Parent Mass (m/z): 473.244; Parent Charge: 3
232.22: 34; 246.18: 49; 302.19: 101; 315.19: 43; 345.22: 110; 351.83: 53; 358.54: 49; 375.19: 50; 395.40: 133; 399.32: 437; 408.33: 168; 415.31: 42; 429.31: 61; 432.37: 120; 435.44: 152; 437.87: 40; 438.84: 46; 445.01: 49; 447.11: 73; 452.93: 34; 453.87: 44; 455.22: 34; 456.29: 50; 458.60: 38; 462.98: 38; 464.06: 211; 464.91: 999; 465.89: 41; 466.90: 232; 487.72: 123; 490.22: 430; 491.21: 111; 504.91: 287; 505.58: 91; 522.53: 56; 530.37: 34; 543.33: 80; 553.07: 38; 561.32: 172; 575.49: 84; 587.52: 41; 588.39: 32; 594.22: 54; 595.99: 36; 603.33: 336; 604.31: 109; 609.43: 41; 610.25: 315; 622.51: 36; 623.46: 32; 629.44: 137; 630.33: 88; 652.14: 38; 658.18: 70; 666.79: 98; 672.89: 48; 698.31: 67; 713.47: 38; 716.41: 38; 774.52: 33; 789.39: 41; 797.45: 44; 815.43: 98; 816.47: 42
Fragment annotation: {"b(9)++": 464.91, "b(8)-H2O++ or b(4)-H2O": 399.32, "y(4)": 490.22, "y(5)": 603.33, "b(8)++": 408.33, "b(6)": 629.44, "y(7)++": 395.40, "y(4) M+1": 491.21, "y(5) M+1": 604.31, "y(5)++": 302.19, "b(8)": 815.43, "y(6)++": 351.83, "y(3)": 375.19, "y(2)": 246.18, "b(8) M+1": 816.47, "y(7)": 789.39, "b(7)": 716.41, "b(5)": 530.37}
Top hit: TADEIVSVLDEAR
Probability correct: 0.99
Explained intensity: 48% | Cleavages seen: 7 of 12 | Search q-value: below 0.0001 | Stretches of unproven order: T1-I5, A12-R13

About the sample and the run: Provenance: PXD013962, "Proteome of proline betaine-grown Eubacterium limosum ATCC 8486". Organism of origin: Eubacterium limosum. enzyme=trypsin. Mass spectrometer used: Orbitrap Fusion. The fragment scans are low resolution (about ±0.5 m/z).